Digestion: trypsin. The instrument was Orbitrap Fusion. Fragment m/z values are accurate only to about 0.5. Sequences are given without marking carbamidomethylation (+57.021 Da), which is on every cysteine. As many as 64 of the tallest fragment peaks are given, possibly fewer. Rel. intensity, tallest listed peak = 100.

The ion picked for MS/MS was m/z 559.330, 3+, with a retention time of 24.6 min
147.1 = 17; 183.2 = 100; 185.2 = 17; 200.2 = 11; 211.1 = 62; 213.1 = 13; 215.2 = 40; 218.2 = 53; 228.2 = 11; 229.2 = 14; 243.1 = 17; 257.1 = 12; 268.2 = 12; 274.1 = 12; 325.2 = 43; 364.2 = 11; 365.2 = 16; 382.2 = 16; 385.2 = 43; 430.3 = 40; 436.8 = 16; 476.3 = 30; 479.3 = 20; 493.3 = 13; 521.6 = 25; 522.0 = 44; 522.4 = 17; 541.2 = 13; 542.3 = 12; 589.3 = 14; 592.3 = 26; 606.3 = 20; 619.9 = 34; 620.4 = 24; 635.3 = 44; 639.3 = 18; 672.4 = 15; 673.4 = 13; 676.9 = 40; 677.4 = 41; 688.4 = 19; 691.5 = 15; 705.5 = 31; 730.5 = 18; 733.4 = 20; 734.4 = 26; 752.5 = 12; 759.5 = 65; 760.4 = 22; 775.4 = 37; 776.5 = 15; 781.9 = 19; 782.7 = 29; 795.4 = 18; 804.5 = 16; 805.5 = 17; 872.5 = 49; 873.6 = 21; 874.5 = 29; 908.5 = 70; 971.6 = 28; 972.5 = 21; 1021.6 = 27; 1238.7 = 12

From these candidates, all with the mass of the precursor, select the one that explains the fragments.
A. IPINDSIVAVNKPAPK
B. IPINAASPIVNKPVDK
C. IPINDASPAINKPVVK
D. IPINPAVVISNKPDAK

Choice D, IPINPAVVISNKPDAK. For the b and y ions, the match counts are 7 for A, 8 for B, 7 for C and 18 for D.

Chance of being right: 99%
Fragment assignments:
* 147.1 = y1
* 218.2 = y2
* 430.3 = y4
* 759.5 = y7
* 872.5 = y8
* 436.8 = y8^2
* 971.6 = y9
* 1238.7 = y12
* 619.9 = y12^2
* 676.9 = y13^2
* 733.4 = y14^2
* 781.9 = y15^2
* 522.0 = y15^3
* 211.1 = b2
* 606.3 = b6
* 705.5 = b7
* 804.5 = b8
* 200.2 = y2-H2O
* 688.4 = b7-NH3
* 183.2 = a2
* 672.4 = y6 or b13^2
* 760.4 = y7 13C
* 873.6 = y8 13C
* 972.5 = y9 13C